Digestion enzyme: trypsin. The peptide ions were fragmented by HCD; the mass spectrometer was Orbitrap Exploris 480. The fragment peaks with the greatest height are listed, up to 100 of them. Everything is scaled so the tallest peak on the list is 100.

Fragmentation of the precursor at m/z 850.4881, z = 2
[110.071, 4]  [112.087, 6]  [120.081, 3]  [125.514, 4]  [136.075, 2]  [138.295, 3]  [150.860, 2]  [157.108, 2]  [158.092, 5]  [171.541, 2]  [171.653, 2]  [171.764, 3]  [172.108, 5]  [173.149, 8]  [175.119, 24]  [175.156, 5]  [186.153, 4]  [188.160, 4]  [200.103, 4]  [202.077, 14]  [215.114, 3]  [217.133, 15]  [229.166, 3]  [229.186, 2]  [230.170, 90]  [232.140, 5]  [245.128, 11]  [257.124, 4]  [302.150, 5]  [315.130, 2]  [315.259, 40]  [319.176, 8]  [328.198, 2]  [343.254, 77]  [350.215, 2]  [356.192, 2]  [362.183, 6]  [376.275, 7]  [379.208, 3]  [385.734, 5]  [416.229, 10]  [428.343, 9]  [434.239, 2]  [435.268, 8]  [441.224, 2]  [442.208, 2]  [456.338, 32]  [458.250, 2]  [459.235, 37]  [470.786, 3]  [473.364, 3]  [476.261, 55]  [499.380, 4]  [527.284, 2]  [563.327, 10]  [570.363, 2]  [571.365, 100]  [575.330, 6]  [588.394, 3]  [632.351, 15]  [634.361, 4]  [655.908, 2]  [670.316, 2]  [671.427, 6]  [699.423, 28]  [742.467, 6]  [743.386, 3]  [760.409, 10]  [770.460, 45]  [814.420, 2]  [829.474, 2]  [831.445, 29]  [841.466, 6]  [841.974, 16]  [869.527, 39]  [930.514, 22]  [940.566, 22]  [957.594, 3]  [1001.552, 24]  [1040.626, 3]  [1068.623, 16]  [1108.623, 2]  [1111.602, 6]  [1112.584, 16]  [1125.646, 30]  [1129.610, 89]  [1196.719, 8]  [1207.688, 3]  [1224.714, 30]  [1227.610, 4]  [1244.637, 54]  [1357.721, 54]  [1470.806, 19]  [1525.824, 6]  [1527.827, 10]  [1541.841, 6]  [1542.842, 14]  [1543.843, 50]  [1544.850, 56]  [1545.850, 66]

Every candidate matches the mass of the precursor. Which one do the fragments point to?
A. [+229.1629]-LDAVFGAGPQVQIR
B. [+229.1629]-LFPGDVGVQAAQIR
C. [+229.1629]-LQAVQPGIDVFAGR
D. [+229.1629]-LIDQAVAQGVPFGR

D; [+229.1629]-LIDQAVAQGVPFGR. b and y ions matched to peaks: 3 for A, 3 for B, 4 for C and 24 for D.

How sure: confident, 99%
Matched peaks:
immonium R-NH3	112.087
immonium F	120.081
y1-H2O+	157.108
y1-NH3+	158.092
internal-QA-CO	172.108
y1+	175.119
internal-QA	200.103
y2-NH3+	215.114
internal-PF-CO	217.133
cleaved tag	230.170
y2+	232.140
internal-PF	245.128
internal-AQG	257.124
internal-PFG	302.150
internal-DQA	315.130
a1+	315.259
b1+	343.254
internal-VAQG	356.192
y3-NH3+	362.183
y3+	379.208
y8++	416.229
a2+	428.343
b2+	456.338
y4-H2O+	458.250
y4-NH3+	459.235
y4+	476.261
b3+	571.365
y5+	575.330
y6+	632.351
a4+	671.427
b4+	699.423
a5+	742.467
y7-NH3+	743.386
y7+	760.409
b5+	770.460
y8-NH3+	814.420
y8+	831.445
parent-NH3++	841.974
b6+	869.527
y9+	930.514
b7+	940.566
y10+	1001.552
a8+	1040.626
b8+	1068.623
b9-NH3+	1108.623
y11-NH3+	1112.584
b9+	1125.646
y11+	1129.610
a10+	1196.719
b10-NH3+	1207.688
b10+	1224.714
y12-NH3+	1227.610
y12+	1244.637
y13+	1357.721